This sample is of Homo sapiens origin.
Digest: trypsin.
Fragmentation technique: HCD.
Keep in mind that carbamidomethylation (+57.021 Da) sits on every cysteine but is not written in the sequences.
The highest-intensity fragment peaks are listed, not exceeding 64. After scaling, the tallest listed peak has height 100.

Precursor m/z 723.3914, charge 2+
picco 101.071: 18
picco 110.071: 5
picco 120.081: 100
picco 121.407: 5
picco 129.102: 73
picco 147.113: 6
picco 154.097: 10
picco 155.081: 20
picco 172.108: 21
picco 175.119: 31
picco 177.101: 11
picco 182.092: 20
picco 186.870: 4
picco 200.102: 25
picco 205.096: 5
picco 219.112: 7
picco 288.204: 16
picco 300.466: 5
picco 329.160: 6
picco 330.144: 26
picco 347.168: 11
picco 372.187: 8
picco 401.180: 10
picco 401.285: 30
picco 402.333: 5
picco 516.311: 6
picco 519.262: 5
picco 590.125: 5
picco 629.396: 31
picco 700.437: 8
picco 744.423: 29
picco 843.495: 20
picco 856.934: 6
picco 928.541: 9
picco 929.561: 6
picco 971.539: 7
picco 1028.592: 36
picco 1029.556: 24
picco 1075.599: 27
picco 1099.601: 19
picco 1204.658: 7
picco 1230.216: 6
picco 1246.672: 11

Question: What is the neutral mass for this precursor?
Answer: A neutral mass of 1444.768 Da follows from (m/z − 1.00728) × 2.

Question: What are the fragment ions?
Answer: 175.12 y1 +R, 288.20 y2 +L, 401.29 y3 +L, 516.31 y4 +D, 629.40 y5 +L, 744.42 y6 +D, 843.50 y7 +V, 971.54 y8 +Q, 1099.60 y10 +AG, 1246.67 y11 +F, 200.10 b2 +QA, 347.17 b3 +F, 182.09 b2-H2O, 329.16 b3-H2O, 330.14 b3-NH3, 401.18 b4-NH3, 101.07 a1, 172.11 a2, 219.11 internal AF, 120.08 F immonium

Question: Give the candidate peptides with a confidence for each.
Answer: QAFAGQVDLDLLR - almost certain

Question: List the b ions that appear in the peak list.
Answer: b2 and b3.

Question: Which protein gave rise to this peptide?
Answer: Putative HERC2-like protein 3 (HERC2P3, Q9BVR0), residues 1018 to 1030 (not unique: other genes encoding it, 1).

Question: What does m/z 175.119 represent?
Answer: Peak at m/z 175.119, assigned y1: the last residue (R), charge 1+.